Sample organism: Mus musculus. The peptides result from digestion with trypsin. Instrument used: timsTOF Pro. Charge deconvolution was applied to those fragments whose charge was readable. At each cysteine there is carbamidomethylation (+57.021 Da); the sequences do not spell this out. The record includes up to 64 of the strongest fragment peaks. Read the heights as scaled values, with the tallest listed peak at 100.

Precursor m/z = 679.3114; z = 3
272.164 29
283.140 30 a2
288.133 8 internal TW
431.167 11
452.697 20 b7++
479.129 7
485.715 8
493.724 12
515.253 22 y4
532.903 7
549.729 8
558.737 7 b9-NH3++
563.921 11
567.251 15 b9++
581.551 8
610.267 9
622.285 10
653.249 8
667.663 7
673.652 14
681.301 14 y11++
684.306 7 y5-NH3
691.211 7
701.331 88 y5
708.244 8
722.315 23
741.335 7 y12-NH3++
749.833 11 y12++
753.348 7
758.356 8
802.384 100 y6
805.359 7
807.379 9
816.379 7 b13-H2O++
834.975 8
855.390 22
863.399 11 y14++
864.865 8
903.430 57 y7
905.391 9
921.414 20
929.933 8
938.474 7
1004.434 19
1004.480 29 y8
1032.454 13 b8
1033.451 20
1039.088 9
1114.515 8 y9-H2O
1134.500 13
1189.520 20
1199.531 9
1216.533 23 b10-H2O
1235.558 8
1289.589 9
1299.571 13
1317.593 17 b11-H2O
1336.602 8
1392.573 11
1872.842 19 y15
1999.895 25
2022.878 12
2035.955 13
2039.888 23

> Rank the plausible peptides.
1) YFLNHNDQTTTWQDPR (prob. 0.99)

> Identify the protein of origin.
Transcriptional coactivator YAP1 (Yap1, P46938), residues 173 to 188.

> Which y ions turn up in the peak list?
y4, y5, y6, y7, y8, y11, y12, y14 and y15.

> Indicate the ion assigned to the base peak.
mz=802.384; ion=y6; description=the last 6 residues (TWQDPR), charge 1+